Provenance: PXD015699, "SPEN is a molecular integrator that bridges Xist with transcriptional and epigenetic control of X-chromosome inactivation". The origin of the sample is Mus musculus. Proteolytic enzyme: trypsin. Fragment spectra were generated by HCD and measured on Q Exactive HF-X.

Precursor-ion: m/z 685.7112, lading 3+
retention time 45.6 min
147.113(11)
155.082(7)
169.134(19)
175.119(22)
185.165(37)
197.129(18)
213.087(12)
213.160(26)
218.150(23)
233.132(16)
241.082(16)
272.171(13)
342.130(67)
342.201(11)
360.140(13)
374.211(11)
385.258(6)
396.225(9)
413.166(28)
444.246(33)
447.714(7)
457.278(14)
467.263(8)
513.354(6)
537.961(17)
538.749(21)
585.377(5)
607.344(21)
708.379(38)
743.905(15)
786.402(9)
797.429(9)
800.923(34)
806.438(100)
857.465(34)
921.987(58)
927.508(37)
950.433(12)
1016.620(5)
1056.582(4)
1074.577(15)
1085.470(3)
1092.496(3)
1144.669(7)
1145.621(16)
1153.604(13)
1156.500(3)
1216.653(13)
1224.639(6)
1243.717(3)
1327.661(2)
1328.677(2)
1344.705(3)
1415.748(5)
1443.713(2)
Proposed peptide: VLELNASDERGIQVVREK (confidence 0.90)
Calculated mass: 2054.1120 Da; Error: -0.1 ppm; Share of listed intensity explained: 28%; Protein match: Replication factor C subunit 4 (Rfc4, Q99J62); Neutral mass: 2054.112 Da; Order taken from the database: V1-L2, S7-E17
Peak identities: y16^2 (921.99), y12^2 (708.38), a2 (185.17), y15^2 (857.47), y14^2 (800.92), b2 (213.16), y13^2 (743.91), b3 (342.20), y1 (147.11), y12 (1415.75)
Further peaks fit a co-eluting peptide: M(ox)ILIQDGSQNTNVDKPLR, 3+, precursor 686.69. Ions: y1 (175.12), b3 (374.21), y3 (385.26), y4 (513.35), y9 (1056.58), y13 (1443.71)